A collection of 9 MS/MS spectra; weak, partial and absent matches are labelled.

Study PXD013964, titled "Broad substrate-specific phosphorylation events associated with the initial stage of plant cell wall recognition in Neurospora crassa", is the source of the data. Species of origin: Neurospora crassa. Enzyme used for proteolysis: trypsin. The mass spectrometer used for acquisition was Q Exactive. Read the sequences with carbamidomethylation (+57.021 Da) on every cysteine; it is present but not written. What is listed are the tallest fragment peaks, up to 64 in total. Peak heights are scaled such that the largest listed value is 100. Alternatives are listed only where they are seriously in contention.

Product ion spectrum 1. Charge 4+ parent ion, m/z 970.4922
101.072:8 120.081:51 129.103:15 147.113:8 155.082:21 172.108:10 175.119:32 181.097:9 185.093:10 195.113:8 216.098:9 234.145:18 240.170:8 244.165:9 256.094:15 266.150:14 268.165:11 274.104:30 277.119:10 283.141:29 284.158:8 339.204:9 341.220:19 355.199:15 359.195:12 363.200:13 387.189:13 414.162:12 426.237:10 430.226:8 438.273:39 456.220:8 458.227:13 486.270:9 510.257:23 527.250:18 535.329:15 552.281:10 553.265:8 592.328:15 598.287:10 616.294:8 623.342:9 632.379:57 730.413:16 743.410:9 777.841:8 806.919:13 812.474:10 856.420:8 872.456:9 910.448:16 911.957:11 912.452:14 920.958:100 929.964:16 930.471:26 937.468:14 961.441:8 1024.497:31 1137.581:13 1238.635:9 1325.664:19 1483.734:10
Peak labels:
y1 +K	147.113
y2 +P	244.165
y3 +P	341.220
y4 +P	438.273
y5 +P	535.329
y5^2	268.165
y6 +P	632.379
y8 +PT[+79.9663]	910.448
b2 +NT	216.098
y1-H2O	129.103
y8-H3PO4	812.474
b6-H2O	552.281
b6-NH3	553.265
int PPA	266.150
int PGQ	283.141
int PGIA	339.204
int PSVA	355.199
int PGIAS	426.237
int PPPPP	486.270
immonium Q	101.072
immonium F	120.081
Call: NTPSVAPLTSPFPGQPGIASPPPAGPFQQGAPT[+79.9663]PPPPPK via the M+2 peak - about even, 45% or NTPSVAPLTS[+79.9663]PFPGQPGIASPPPAGPFQQGAPTPPPPPK via the M+2 peak - less likely, 5%

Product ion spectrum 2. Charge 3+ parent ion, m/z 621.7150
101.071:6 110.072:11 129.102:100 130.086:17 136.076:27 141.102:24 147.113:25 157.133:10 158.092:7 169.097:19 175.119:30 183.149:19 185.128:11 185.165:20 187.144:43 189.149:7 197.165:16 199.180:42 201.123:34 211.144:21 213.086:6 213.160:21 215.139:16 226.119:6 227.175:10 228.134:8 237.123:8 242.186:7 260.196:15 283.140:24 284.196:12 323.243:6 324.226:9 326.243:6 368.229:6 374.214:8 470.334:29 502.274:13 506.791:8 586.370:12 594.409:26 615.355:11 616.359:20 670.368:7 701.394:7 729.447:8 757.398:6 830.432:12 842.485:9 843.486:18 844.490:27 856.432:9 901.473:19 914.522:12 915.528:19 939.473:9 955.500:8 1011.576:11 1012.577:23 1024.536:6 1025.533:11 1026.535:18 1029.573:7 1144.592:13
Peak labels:
y1 +K	147.113
y2 +I	260.196
y3^2 +L	187.144
y4 +P	470.334
b2 +KL	242.186
y1-H2O	129.102
y1-NH3	130.086
b3-H2O	323.243
b3-NH3	324.226
immonium H	110.072
Call: KLVIALCSEHKIPLIK via the M+1 peak - highly likely, 85%
PTMs: only the fixed ones | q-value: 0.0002 | Taxon: Neurospora crassa

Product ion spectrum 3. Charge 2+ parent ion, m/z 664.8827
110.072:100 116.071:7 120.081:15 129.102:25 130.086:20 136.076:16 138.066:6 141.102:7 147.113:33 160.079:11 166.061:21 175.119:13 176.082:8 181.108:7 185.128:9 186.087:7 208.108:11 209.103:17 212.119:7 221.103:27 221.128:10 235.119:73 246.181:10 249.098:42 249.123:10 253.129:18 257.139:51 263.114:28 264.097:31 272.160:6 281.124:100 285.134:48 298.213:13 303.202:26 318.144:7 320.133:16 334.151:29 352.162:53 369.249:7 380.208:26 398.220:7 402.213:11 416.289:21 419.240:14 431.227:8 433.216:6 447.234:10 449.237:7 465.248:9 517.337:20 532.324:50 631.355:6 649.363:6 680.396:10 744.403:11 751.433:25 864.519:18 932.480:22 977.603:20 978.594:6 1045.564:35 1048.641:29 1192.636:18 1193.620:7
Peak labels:
y1 +K	147.113
y2 +V	246.181
y3 +G	303.202
y4 +L	416.289
y5 +T	517.337
y6 +Y	680.396
y7 +A	751.433
y8 +L	864.519
y9 +L	977.603
y10 +A	1048.641
b2 +E[+14.0157]H	281.124
b3 +A	352.162
b4 +L	465.248
b6 +LA	649.363
y1-H2O	129.102
y1-NH3	130.086
b2-H2O	263.114
b3-H2O	334.151
b4-H2O	447.234
b6-H2O	631.355
a1	116.071
a2	253.129
int HA-CO	181.108
int AL	185.128
int HA	209.103
int TLG	272.160
int ALL	298.213
int ALLA	369.249
int LAYT	449.237
immonium H	110.072
immonium Y	136.076
Call: E[+14.0157]HALLAYTLGVK - highly likely, 90%
PTMs: methylation on E1 | Mass error: +0.6 ppm | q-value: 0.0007 | Taxon: Neurospora crassa

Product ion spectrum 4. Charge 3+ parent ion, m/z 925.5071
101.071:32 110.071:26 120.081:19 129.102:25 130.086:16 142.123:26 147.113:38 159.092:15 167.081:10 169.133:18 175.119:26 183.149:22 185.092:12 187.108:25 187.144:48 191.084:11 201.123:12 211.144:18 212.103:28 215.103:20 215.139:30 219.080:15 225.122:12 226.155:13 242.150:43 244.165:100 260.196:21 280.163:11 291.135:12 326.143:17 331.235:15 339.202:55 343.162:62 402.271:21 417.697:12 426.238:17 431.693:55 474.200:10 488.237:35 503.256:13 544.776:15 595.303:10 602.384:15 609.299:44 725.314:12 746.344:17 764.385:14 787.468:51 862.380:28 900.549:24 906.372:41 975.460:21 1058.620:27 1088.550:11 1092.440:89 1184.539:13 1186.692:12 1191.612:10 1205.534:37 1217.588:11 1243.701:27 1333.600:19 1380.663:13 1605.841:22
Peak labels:
y1 +K	147.113
y2 +I	260.196
y3 +A	331.235
y4 +A	402.271
y6 +SL	602.384
y8 +GQ	787.468
y9 +L	900.549
y11 +GT	1058.620
y13 +GA	1186.692
y14 +G	1243.701
b2 +LT	215.139
b4 +PN	426.238
b11^2	595.303
y1-H2O	129.102
y1-NH3	130.086
a2	187.144
int EVGG	343.162
immonium Q	101.071
immonium H	110.071
Call: LTPNNQGVDHIIEVGGAGTLGQSLAAIK via the M+1 peak - highly likely, 90%
PTMs: none | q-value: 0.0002 | Taxon: Neurospora crassa

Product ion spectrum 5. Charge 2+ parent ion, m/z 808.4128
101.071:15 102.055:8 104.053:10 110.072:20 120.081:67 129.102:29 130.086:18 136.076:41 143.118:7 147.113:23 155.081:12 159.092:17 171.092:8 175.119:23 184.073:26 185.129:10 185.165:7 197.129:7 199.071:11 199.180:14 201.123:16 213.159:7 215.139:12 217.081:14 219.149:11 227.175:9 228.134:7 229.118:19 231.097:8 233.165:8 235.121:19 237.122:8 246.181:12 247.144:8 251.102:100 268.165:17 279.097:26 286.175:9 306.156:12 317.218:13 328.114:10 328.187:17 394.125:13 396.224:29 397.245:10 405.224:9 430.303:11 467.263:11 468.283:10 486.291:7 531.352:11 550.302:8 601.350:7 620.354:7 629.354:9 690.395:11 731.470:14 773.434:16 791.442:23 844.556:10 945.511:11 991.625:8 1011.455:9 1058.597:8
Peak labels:
y1 +K	147.113
y2 +V	246.181
y3 +A	317.218
y4 +L	430.303
y5 +T	531.352
y7 +SL	731.470
y8 +L	844.556
y9 +F	991.625
b2 +DY	279.097
b3 +D	394.125
y1-H2O	129.102
y1-NH3	130.086
a2	251.102
int TLA-H2O	268.165
int TLA	286.175
immonium E	102.055
immonium F	120.081
immonium Y	136.076
Call: DYDTEFLSLTLAVK via the M+1 peak - almost certain, 99%
PTMs: none | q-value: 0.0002 | Taxon: Neurospora crassa

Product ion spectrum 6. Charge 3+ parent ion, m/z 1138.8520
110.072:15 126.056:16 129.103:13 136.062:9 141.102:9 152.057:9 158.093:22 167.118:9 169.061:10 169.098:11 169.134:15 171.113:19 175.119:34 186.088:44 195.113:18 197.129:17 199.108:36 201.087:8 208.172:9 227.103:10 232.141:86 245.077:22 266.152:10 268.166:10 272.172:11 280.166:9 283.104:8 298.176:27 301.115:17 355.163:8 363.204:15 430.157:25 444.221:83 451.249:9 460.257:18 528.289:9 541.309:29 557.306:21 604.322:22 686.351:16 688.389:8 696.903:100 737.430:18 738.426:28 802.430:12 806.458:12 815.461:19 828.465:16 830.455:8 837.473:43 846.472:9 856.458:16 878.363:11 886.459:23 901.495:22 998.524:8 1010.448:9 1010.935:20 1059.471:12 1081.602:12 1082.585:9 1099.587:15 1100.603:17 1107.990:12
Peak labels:
y1 +R	175.119
y7	737.430
y10 +STR	1081.602
y10^2	541.309
y13^2 +PTI	696.903
y16^2 +PTT[+79.9663]	886.459
b2 +NA	186.088
b3 +D	301.115
b4 +E	430.157
y13-NH3^2	688.389
y14-H3PO4^2	738.426
y16-H3PO4^2	837.473
y18-NH3^2	998.524
b2-NH3	169.061
b3-H2O	283.104
a2	158.093
Call: NADEMGDSVS[+79.9663]DLSQLPTT[+79.9663]PTISTRPGPTPLR via the M+1 peak - less likely, 30% or NADEMGDS[+79.9663]VSDLSQLPTT[+79.9663]PTISTRPGPTPLR via the M+1 peak - less likely, 25% or NADEMGDSVSDLS[+79.9663]QLPTT[+79.9663]PTISTRPGPTPLR via the M+1 peak - less likely, 25%

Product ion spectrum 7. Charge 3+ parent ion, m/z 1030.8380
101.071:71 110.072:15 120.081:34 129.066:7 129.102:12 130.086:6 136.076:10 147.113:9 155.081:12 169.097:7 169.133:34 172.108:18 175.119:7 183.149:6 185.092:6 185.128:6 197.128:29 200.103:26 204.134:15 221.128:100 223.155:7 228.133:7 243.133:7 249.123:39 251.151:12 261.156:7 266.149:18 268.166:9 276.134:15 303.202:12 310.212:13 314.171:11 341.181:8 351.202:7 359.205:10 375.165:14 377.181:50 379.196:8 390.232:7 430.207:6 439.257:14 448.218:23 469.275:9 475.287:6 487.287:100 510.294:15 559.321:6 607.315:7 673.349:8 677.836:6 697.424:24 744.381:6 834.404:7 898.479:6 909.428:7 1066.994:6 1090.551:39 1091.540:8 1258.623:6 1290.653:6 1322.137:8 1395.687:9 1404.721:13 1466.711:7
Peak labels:
y1 +K	147.113
y2 +G	204.134
y3 +V	303.202
y4 +S	390.232
y5 +P	487.287
y7 +PL	697.424
y13	1395.687
b2 +TF	249.123
b3 +Q	377.181
b4 +A	448.218
y1-H2O	129.102
y1-NH3	130.086
y5-H2O	469.275
b4-H2O	430.207
a2	221.128
int AP	169.097
int PV-CO	169.133
int QA-CO	172.108
int PS	185.092
int PV	197.128
int QA	200.103
int LE	243.133
int APV	268.166
int FQ	276.134
int PVL	310.212
int LEA	314.171
int PSVG	341.181
int PVLE	439.257
int PVLEA	510.294
int PVLEAY	673.349
immonium Q	101.071
immonium H	110.072
immonium F	120.081
immonium Y	136.076
Call: TFQAPVLEAYAMTEAAHQMTSNPLPSVGK via the M+1 peak - more likely than not, 70% or TFQAPVLEAYAMTEAAHQMTSN[+0.9840]PLPSVGK - less likely, 15%
Taxon: Neurospora crassa

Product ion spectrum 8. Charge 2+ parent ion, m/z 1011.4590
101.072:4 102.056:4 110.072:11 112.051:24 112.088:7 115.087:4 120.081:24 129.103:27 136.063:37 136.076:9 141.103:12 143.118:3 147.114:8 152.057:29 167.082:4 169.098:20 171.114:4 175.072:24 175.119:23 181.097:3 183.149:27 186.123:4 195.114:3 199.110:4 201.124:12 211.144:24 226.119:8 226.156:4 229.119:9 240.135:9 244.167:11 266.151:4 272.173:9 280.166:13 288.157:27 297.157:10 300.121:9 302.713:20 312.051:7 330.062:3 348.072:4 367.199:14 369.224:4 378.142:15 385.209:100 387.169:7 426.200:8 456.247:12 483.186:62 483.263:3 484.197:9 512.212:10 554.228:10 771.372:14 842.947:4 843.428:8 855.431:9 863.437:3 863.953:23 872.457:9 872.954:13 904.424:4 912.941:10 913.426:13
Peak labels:
y4	483.186
y5 +A	554.228
b2 +GK	186.123
y2-H3PO4	175.072
y3-H3PO4	288.157
y4-H3PO4	385.209
y5-H3PO4	456.247
y8-H3PO4	771.372
b2-NH3	169.098
b3-H2O	297.157
b9-H2O	863.437
int PAG	226.119
int PLS[+79.9663]	378.142
int PSMA	387.169
int PAGNGD	512.212
immonium Q	101.072
immonium E	102.056
Call: GKEVQPAGNGDVPSMAPLS[+79.9663]S via the M+1 peak - more likely than not, 80% or GKEVQPAGNGDVPSMAPLSS[+79.9663] via the M+1 peak - less likely, 5%
Taxon: Neurospora crassa

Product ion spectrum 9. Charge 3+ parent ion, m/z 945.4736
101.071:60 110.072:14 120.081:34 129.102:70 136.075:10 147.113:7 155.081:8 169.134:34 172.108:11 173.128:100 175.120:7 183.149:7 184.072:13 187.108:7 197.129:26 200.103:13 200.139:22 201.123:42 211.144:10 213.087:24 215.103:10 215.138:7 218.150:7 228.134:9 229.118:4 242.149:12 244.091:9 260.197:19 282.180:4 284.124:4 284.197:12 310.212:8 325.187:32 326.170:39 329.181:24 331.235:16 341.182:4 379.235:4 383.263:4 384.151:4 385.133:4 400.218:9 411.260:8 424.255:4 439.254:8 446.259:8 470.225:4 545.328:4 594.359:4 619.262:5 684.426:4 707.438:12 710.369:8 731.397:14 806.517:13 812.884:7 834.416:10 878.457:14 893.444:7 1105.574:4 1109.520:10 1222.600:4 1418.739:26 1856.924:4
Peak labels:
y2 +KL	260.197
y3 +A	331.235
y4 +D	446.259
y5 +V	545.328
y7 +GE	731.397
y8 +F	878.457
y10 +NL	1105.574
b2 +SL	201.123
b3 +Q	329.181
b4 +A	400.218
y13-NH3^2	710.369
b5-NH3	470.225
a2	173.128
immonium Q	101.071
immonium H	110.072
immonium F	120.081
Call: SLQASDLTDEVHTAFLNLFGEVDAKL via the M+1 peak - more likely than not, 70% or SLQASDLTDEVHTAFLN[+0.9840]LFGEVDAKL - less likely, 20%
Taxon: Neurospora crassa